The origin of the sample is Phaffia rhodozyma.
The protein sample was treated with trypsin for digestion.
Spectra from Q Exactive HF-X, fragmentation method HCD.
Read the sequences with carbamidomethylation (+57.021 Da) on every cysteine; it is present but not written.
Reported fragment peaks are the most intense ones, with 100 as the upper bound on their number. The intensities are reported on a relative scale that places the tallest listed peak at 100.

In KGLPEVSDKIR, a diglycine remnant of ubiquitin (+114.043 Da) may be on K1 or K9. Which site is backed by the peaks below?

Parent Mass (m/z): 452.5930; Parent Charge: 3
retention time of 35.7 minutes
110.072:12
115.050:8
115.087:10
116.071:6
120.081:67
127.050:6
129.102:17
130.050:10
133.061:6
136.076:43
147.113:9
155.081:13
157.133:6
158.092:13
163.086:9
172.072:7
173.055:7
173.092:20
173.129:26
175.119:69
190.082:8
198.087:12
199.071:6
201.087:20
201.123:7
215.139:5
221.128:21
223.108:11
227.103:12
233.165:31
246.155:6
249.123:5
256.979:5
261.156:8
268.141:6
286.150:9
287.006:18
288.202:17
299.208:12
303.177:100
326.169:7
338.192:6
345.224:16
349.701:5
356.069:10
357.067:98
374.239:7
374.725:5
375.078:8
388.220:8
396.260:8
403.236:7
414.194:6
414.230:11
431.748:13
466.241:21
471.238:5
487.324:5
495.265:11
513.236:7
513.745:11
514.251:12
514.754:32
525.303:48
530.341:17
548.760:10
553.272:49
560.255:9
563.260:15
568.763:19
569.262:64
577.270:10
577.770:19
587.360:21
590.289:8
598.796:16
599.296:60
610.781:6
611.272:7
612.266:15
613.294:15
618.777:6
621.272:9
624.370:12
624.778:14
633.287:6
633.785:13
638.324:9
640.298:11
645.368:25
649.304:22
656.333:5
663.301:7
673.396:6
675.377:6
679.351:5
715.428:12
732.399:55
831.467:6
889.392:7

Supporting ion data: b5 at 525.303, y4 at 645.368 and y5 at 732.399. Fit: K9, not K1. The site of modification is K9; the peptide is KGLPEVSDK[GG]IR.

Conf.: firm
Peak identities: [(175.119, "y1"), (288.202, "y2"), (530.341, "y3"), (645.368, "y4"), (732.399, "y5"), (831.467, "y6"), (299.208, "b3"), (396.260, "b4"), (525.303, "b5"), (624.370, "b6"), (158.092, "y1-NH3")]